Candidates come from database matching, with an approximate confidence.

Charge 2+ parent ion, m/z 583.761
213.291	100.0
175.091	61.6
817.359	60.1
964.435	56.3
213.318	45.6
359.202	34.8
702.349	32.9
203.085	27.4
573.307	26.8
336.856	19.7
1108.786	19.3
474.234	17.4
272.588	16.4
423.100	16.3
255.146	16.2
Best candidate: AMFDEVDSPR, high
Mods: none
Formula: C49H75N13O18S
Intensity explained: 61%
Protein: Cyclopropane mycolic acid synthase 2 (cmaA2, P9WPB5)
Protein positions: 113-122
Measured neutral mass: 1165.507 Da
Residues whose order the peaks leave open: A1-M2, S8-R10
Explained peaks: 359.20 [y3], 474.23 [y4], 573.31 [y5], 702.35 [y6], 817.36 [y7], 964.44 [y8], 203.09 [b2], 255.15 [y2-NH3], 175.09 [a2]

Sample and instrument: The analysed material came from Mycobacterium tuberculosis. Experimental condition: material: cells; medium: Middlebrook 7H9 with OADC; extract: whole-cell lysate, in-gel trypsin digest. Cleaved with trypsin. The experiment used Q Exactive as its mass spectrometer.